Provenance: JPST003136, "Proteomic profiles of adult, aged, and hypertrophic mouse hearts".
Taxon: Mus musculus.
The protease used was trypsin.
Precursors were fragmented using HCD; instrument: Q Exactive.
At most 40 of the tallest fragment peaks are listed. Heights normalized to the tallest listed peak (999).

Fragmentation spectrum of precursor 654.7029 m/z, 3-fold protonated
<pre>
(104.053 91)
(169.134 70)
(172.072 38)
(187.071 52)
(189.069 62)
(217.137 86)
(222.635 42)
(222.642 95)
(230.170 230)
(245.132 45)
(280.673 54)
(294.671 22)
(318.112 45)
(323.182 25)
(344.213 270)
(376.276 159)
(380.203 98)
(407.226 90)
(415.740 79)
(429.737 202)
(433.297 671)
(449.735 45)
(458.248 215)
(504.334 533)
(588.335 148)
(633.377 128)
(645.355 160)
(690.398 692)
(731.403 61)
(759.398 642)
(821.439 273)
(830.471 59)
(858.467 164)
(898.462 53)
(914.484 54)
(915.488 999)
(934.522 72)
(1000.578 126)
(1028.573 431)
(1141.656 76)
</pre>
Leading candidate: [TMT6plex]-NPFGNVGLLMGEAGK[TMT6plex]
Confidence: 99%
Share of listed intensity explained: 85%
Backbone bonds with an ion: 13 of 14
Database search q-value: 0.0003
Source protein: Very long-chain specific acyl-CoA dehydrogenase, mitochondrial (Acadvl, P50544)
Protein positions: 494-508
Taxon: Mus musculus
Order not shown by the fragments: P2-F3
Assignments:
915.488	b7
690.398	y5
433.297	y2
759.398	b5
504.334	y3
1028.573	b8
821.439	y6
344.213	b1
230.170	intact tag
858.467	b6
645.355	b4
376.276	y1
588.335	b3
633.377	y4
1000.578	a8
104.053	Imm-M
217.137	internal LM-CO
1141.656	b9
934.522	y7
189.069	internal MG
731.403	a5
830.471	a6
898.462	b7-NH3
187.071	internal GE
318.112	internal MGE
245.132	internal LM
172.072	internal GN